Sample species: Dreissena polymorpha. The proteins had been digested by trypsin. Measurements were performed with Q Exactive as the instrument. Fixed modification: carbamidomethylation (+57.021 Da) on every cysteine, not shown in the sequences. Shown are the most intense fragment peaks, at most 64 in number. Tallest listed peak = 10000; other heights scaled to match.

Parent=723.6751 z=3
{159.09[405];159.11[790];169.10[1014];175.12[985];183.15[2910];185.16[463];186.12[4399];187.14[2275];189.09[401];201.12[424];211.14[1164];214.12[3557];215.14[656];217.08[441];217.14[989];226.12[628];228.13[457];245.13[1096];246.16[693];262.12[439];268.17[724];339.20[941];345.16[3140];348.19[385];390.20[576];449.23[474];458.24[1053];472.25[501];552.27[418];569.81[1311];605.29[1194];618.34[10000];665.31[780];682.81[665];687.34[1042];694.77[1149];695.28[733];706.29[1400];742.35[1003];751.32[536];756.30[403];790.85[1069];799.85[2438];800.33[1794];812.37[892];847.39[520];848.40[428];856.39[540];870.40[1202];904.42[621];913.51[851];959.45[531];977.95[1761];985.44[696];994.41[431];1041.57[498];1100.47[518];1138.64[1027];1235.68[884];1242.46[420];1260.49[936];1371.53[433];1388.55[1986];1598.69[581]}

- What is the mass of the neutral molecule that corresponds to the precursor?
  Applying (m/z − 1.00728) × 3 yields 2168.003 Da.

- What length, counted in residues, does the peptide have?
  The peptide is 20 residues long.

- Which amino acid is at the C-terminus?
  Lysine (K).

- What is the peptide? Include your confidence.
  NVMLLPIGACDDGAHSQNEK [very strong, 99%]

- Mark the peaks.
  y3	390.20
y5	605.29
y6	742.35
y8	870.40
y9	985.44
y10	1100.47
y11	1260.49
y13	1388.55
y13++	694.77
y14++	751.32
y15	1598.69
y15++	799.85
y16++	856.39
b2	214.12
b3	345.16
b4	458.24
y11-H2O	1242.46
y13-NH3	1371.53
y15-H2O++	790.85
y16-H2O++	847.39
y17-NH3++	904.42
a2	186.12
PIG internal	268.17
PIGA internal	339.20
Probable co-eluting peptide: SVGKCDDSFNTFFSETGSGK [z=3] - y4 348.19, y5 449.23, y7 665.31, y8 812.37